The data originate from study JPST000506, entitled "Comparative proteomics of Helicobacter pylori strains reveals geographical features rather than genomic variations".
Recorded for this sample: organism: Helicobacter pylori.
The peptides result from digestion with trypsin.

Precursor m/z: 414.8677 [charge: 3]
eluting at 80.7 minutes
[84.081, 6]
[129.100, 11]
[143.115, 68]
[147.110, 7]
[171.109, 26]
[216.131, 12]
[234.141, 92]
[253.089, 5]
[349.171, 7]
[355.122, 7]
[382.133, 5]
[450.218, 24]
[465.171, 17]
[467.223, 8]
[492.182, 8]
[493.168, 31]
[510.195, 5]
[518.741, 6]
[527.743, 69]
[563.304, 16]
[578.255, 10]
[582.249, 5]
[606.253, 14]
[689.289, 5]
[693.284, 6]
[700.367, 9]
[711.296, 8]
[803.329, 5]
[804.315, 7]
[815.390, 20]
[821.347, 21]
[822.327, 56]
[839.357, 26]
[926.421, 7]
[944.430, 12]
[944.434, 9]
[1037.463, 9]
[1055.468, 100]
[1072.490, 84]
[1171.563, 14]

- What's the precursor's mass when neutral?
  (m/z − 1.00728) × 3 = 1241.581 Da.

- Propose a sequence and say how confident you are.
  AVQEDHITDSK (almost certain, 99%)

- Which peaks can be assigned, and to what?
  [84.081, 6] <imm. K-NH3>
[129.100, 11] <y1-H2O>
[143.115, 68] <?>
[147.110, 7] <y1>
[171.109, 26] <b2>
[216.131, 12] <y2-H2O>
[234.141, 92] <y2>
[253.089, 5] <?>
[349.171, 7] <y3>
[355.122, 7] <?>
[382.133, 5] <int(EDH)>
[450.218, 24] <y4>
[465.171, 17] <?>
[467.223, 8] <int(DHIT)>
[492.182, 8] <?>
[493.168, 31] <?>
[510.195, 5] <int(QEDH)>
[518.741, 6] <?>
[527.743, 69] <y9-H2O++>
[563.304, 16] <y5>
[578.255, 10] <?>
[582.249, 5] <?>
[606.253, 14] <?>
[689.289, 5] <?>
[693.284, 6] <?>
[700.367, 9] <y6>
[711.296, 8] <?>
[803.329, 5] <?>
[804.315, 7] <?>
[815.390, 20] <y7>
[821.347, 21] <?>
[822.327, 56] <?>
[839.357, 26] <?>
[926.421, 7] <y8-H2O>
[944.430, 12] <y8>
[944.434, 9] <?>
[1037.463, 9] <?>
[1055.468, 100] <y9-NH3>
[1072.490, 84] <y9>
[1171.563, 14] <y10>

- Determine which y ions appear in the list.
  y1, y2, y3, y4, y5, y6, y7, y8, y9 and y10.

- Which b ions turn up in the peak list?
  b2.

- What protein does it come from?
  Hemolysin (AM496_06420, A0ABD4B4R5, Helicobacter pylori), residues 381 to 391; number of other genes with the same peptide: 30.